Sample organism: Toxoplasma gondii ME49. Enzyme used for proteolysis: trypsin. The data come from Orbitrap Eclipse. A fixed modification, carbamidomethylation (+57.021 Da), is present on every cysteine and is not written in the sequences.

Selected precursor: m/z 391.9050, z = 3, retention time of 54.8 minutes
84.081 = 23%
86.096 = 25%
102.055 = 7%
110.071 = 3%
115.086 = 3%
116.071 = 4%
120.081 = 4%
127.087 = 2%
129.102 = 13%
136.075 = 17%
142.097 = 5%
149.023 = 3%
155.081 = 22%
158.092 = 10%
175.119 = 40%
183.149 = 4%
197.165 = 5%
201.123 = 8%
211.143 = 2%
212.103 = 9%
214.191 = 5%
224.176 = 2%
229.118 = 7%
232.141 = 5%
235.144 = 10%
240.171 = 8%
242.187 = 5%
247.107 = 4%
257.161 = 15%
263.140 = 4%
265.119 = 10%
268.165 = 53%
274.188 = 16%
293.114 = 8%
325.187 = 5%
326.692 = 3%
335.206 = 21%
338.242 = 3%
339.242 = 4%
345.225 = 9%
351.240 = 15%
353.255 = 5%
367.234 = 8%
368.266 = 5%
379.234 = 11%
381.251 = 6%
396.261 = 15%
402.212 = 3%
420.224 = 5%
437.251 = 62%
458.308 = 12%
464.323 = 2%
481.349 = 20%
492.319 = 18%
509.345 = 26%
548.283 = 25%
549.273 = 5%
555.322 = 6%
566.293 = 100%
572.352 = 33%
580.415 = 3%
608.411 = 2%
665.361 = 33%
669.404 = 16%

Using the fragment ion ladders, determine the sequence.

Taking the precursor at m/z 391.9050 with its charge of 3+, we get a neutral mass of 1172.693 Da.

Stepping through the y ions from the C-terminus, beginning from water plus a proton (19.018):
y1 175.119: +156.101 = R
y2 274.188: +99.069 = V
y3 437.251: +163.063 = Y
y4 566.293: +129.042 = E
y5 665.361: +99.068 = V
Interval from the last y ion to the full peptide (MH+): 508.34 = an open gap

b series | from N-terminus | start H+ (1.007):
b2 242.187: +241.180 = a gap that may be K + L/I (this step gives no order)
b3 339.242: +97.055 = P
b4 396.261: +57.019 = G
b5 509.345: +113.084 = L/I
b6 608.411: +99.066 = V

Sequence with mass gaps: <gap 241.180>PGLVEYVR. L = Leu or Ile.

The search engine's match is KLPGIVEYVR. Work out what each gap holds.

- KL: calculated 241.179, observed 241.180
The whole peptide comes to 1172.692 Da, against 1172.693 measured.

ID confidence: firm
Annotated peaks:
| m/z | ion |
|---|---|
| 84.08 | K-NH3 immonium |
| 86.10 | L/I immonium |
| 102.06 | E immonium |
| 127.09 | internal-PG-CO |
| 136.08 | Y immonium |
| 155.08 | internal-PG |
| 158.09 | y1-NH3 |
| 175.12 | y1 |
| 183.15 | internal-LP-CO |
| 201.12 | internal-VE-CO |
| 211.14 | internal-LP |
| 214.19 | a2 |
| 224.18 | b2-H2O |
| 229.12 | internal-VE |
| 235.14 | internal-YV-CO |
| 242.19 | b2 |
| 257.16 | y2-NH3 |
| 263.14 | internal-YV |
| 265.12 | internal-EY-CO |
| 268.17 | internal-LPG |
| 274.19 | y2 |
| 293.11 | internal-EY |
| 339.24 | b3 |
| 367.23 | internal-PGIV |
| 368.27 | a4 |
| 379.23 | b4-NH3 |
| 381.25 | internal-LPGI |
| 396.26 | b4 |
| 420.22 | y3-NH3 |
| 437.25 | y3 |
| 481.35 | a5 |
| 492.32 | b5-NH3 |
| 509.35 | b5 |
| 548.28 | y4-H2O |
| 549.27 | y4-NH3 |
| 566.29 | y4 |
| 580.42 | a6 |
| 608.41 | b6 |
| 665.36 | y5 |